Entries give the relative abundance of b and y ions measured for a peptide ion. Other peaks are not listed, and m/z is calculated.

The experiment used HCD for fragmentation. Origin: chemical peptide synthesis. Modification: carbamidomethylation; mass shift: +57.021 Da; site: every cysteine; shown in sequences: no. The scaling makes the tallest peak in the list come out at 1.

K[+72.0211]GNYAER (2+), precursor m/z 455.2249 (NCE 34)
```
[175.119] 0.247 y1
[375.199] 0.244 y3
[652.305] 0.274 y5
[709.326] 1.000 y6
```

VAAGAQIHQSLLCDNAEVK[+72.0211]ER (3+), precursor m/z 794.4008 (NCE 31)
```
[171.113] 1.000 b2
[175.119] 0.247 y1
[242.150] 0.115 b3
[299.171] 0.053 b4
[302.177] 0.070 y4²⁺
[304.162] 0.221 y2
[370.208] 0.062 b5
[482.254] 0.128 b10²⁺
[504.278] 0.244 y3
[538.796] 0.068 b11²⁺
[603.346] 0.562 y4
[732.389] 0.455 y5
[732.867] 0.025 b14²⁺
[748.410] 0.009 b8
[789.888] 0.004 b15²⁺
[803.426] 0.289 y6
[876.469] 0.016 b9
[917.469] 0.336 y7
[963.501] 0.179 b10
[1032.496] 0.274 y8
[1070.526] 0.006 y18²⁺
[1076.585] 0.238 b11
[1189.669] 0.126 b12
```

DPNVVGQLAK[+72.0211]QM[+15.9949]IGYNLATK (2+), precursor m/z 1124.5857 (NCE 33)
```
[147.113] 0.367 y1
[213.087] 0.162 b2
[319.198] 0.236 y3
[327.130] 0.698 b3
[426.198] 1.000 b4
[525.267] 0.306 b5
[546.325] 0.143 y5
[710.347] 0.141 b7
[766.409] 0.349 y7
[1354.703] 0.135 y11
```

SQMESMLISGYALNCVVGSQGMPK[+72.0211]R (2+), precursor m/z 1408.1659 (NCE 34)
```
[175.119] 0.302 y1
[216.098] 0.447 b2
[347.138] 0.202 b3
[472.288] 1.000 y3
[476.181] 0.196 b4
[563.213] 0.112 b5
[603.328] 0.135 y4
[660.350] 0.316 y5
[694.253] 0.130 b6
[788.408] 0.106 y6
[807.338] 0.220 b7
[875.440] 0.113 y7
[920.422] 0.099 b8
[932.462] 0.909 y8
[1031.530] 0.488 y9
[1130.599] 0.214 y10
[1321.110] 0.071 b24²⁺
[1808.878] 0.090 y16
```

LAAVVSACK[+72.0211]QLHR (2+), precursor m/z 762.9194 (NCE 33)
```
[175.119] 0.359 y1
[185.128] 0.549 b2
[256.166] 1.000 b3
[312.178] 0.182 y2
[355.234] 0.455 b4
[425.262] 0.127 y3
[454.302] 0.046 b5
[553.320] 0.120 y4
[753.437] 0.122 y5
```

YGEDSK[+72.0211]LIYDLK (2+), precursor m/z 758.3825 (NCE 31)
```
[147.113] 0.574 y1
[221.092] 0.852 b2
[260.197] 0.973 y2
[350.135] 0.250 b3
[375.224] 0.501 y3
[433.201] 0.060 b7²⁺
[465.162] 0.247 b4
[482.789] 0.002 y7²⁺
[526.305] 0.028 y8²⁺
[538.287] 1.000 y4
[552.194] 0.073 b5
[571.274] 0.009 b9²⁺
[583.819] 0.009 y9²⁺
[648.340] 0.002 y10²⁺
[651.371] 0.550 y5
[676.851] 0.013 y11²⁺
[685.330] 0.010 b11²⁺
[752.310] 0.079 b6
[764.455] 0.623 y6
[865.394] 0.098 b7
[964.571] 0.233 y7
[978.478] 0.045 b8
[1051.603] 0.342 y8
[1141.541] 0.005 b9
[1166.630] 0.330 y9
[1256.568] 0.020 b10
[1295.673] 0.115 y10
[1352.694] 0.280 y11
[1369.652] 0.002 b11
```

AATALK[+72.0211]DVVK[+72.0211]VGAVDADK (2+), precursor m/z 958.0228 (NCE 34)
```
[143.081] 0.074 b2
[147.113] 0.114 y1
[244.129] 0.282 b3
[262.140] 0.196 y2
[315.166] 0.299 b4
[333.177] 0.216 y3
[428.250] 0.261 b5
[448.204] 0.435 y4
[547.272] 0.230 y5
[618.309] 0.169 y6
[628.366] 0.093 b6
[675.331] 1.000 y7
[743.393] 0.122 b7
[744.401] 0.041 y13²⁺
[774.399] 0.571 y8
[842.462] 0.131 b8
[941.530] 0.058 b9
[974.515] 0.588 y9
[1073.584] 0.504 y10
[1141.646] 0.017 b10
[1172.652] 0.232 y11
[1287.679] 0.513 y12
[1487.795] 0.293 y13
[1600.879] 0.086 y14
[1671.916] 0.011 y15
```

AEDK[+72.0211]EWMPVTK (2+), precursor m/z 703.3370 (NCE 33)
```
[147.113] 0.085 y1
[201.087] 0.172 b2
[248.160] 0.348 y2
[316.114] 0.061 b3
[347.229] 0.050 y3
[444.282] 1.000 y4
[516.230] 0.062 b4
[545.784] 0.012 y8²⁺
[575.322] 0.255 y5
[645.273] 0.044 b5
[761.401] 0.257 y6
[831.352] 0.053 b6
[890.444] 0.256 y7
[962.392] 0.022 b7
[1090.560] 0.070 y8
[1205.587] 0.135 y9
```

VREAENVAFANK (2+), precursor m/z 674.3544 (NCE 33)
```
[147.113] 1.000 y1
[256.177] 0.029 b2
[261.156] 0.216 y2
[325.187] 0.066 y6²⁺
[332.193] 0.140 y3
[399.709] 0.071 b7²⁺
[435.227] 0.078 b8²⁺
[479.261] 0.091 y4
[544.280] 0.040 b10²⁺
[699.342] 0.160 b6
[798.410] 0.166 b7
[869.448] 0.378 b8
[1016.516] 0.212 b9
[1087.553] 0.173 b10
[1201.596] 0.080 b11
```